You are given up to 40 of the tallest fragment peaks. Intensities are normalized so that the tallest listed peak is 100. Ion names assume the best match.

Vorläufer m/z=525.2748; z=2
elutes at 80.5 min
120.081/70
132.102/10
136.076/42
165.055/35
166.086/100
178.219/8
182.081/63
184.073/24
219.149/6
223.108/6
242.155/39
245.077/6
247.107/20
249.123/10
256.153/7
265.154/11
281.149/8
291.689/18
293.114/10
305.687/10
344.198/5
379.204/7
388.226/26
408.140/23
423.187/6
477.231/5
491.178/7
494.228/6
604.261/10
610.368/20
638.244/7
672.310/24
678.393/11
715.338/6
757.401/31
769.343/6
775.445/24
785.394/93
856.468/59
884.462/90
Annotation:
y1 +F	166.086
y2 +V	265.154
y6	678.393
y7 +P	775.445
y7^2+	388.226
b6	672.310
b7 +L	785.394
b8 +V	884.462
a2	247.107
a7	757.401
a8	856.468
PGRSLV internal	610.368
Imm-F	120.081
Imm-Y	136.076
ID: (pyro)-QYPGRSLVF (confidence 99%)
Modified residues: cyclisation to pyroglutamate on the N-terminus; Formula: C50H72N12O13; Calculated mass: 1048.5342 Da; Intensity explained: 64%

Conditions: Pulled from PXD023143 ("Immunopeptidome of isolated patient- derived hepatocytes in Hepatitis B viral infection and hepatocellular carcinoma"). Material from Homo sapiens was analysed. Enzyme: none (no digestion step). Recorded with HCD fragmentation (instrument: Orbitrap Fusion Lumos).